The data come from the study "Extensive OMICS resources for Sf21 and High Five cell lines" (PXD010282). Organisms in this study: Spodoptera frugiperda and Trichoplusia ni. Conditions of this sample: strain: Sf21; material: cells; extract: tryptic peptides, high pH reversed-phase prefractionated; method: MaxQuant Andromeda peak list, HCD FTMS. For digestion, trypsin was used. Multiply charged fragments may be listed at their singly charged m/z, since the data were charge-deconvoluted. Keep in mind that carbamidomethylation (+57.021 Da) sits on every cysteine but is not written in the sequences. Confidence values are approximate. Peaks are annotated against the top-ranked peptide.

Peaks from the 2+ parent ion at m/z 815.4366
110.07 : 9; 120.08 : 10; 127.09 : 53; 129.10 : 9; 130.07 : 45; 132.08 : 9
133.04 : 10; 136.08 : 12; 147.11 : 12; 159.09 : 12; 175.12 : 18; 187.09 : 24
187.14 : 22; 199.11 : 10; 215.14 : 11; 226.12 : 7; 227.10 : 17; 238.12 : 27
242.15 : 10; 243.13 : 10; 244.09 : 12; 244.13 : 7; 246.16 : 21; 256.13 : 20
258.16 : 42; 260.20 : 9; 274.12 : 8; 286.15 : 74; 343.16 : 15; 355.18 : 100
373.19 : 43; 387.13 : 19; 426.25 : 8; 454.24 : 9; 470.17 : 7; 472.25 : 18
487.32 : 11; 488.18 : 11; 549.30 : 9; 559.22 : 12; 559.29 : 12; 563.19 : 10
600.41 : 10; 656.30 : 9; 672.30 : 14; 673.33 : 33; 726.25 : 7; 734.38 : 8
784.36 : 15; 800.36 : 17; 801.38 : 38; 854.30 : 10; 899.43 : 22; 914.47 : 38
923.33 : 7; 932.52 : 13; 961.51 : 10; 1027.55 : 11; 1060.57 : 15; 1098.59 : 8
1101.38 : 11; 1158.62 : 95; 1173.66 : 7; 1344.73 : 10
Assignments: 355.18 = b3-H2O; 1158.62 = y10; 286.15 = b2; 373.19 = b3; 258.16 = a2; 387.13 = PEC internal; 472.25 = b4; 672.30 = PECTAL internal; 932.52 = y8; 159.09 = imm(W); 147.11 = y1; 559.22 = PECTA internal; 487.32 = y4; 488.18 = PECT internal; 133.04 = imm(C(cam)); 600.41 = y5; 454.24 = b4-H2O; 129.10 = y1-H2O; 260.20 = y2
Putative peptide: VWSVPECTALQVLK, 0.99
Modifications: only the fixed ones